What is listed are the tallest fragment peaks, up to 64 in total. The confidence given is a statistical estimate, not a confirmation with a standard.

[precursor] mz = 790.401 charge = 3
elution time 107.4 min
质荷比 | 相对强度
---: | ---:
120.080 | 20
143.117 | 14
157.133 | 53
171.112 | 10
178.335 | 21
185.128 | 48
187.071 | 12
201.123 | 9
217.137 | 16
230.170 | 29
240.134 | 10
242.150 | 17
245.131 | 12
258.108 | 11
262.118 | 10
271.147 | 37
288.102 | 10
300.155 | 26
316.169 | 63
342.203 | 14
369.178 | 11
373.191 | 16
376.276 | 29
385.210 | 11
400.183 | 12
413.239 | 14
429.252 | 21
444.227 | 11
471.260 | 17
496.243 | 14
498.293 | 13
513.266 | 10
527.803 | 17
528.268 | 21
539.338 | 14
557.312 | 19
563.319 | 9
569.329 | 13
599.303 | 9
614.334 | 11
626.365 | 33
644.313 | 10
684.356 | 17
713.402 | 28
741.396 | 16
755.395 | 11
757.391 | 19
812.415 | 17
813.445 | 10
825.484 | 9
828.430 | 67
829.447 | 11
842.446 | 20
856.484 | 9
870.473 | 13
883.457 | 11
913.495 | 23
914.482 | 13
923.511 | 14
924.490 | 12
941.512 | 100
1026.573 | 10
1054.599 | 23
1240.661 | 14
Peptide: (+42.01)-MNPAAEAEFNILLATDSYK(+229.16), probable
Monoisotopic mass: 2368.1824 Da
Explained intensity: 17%
Backbone bonds with an ion: 8 of 18
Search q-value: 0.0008
Source protein: Nicotinamide phosphoribosyltransferase (NAMPT, P43490)
Observed mass: 2368.181 Da
Annotation: F immonium (120.080), tag ion (230.170), b2 (288.102), y1 (376.276), y2 (539.338), y3 (626.365), y4 (741.396), y12-NH3++ (813.445), y5 (842.446), y6 (913.495), y7 (1026.573)

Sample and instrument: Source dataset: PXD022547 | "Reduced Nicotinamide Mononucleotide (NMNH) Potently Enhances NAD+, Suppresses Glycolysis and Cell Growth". The sample material stems from Homo sapiens. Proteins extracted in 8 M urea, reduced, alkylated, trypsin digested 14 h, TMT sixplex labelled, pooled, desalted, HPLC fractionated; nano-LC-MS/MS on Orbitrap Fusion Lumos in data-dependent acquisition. Conditions of this sample: material: cultured cells. Enzymatic digestion was performed using trypsin. Spectra from Orbitrap Fusion Lumos, fragmentation method HCD.